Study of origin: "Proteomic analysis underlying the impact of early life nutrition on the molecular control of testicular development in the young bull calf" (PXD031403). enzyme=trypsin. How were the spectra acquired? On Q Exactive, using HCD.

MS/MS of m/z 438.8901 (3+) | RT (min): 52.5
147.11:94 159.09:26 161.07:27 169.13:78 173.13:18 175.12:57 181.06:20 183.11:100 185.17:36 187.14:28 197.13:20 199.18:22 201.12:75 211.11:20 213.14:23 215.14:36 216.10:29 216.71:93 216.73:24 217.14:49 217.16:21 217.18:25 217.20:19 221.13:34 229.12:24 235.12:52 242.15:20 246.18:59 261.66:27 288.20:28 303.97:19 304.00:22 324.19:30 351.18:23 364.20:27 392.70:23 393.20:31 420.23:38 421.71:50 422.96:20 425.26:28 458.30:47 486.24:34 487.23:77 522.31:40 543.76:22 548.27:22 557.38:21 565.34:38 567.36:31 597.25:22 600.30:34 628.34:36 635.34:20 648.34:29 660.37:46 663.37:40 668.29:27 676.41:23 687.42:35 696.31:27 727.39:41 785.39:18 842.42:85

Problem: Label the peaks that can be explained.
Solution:
| m/z | ion |
|---|---|
| 147.11 | y1 |
| 201.12 | a2 |
| 211.11 | b2-H2O |
| 229.12 | b2 |
| 246.18 | y2 |
| 324.19 | b3-H2O |
| 364.20 | y6++ |
| 421.71 | y7++ |
| 487.23 | y8++ |
| 567.36 | y5 |
| 727.39 | y6 |
| 842.42 | y7 |

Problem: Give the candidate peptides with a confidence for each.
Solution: EVLMDC[Carbamidomethyl]AHLVK
Estimated probability: 99%
Other candidates: none close

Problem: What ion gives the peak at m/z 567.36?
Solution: The ion at m/z 567.36 is y5, corresponding to the last 5 residues (AHLVK), charge 1+.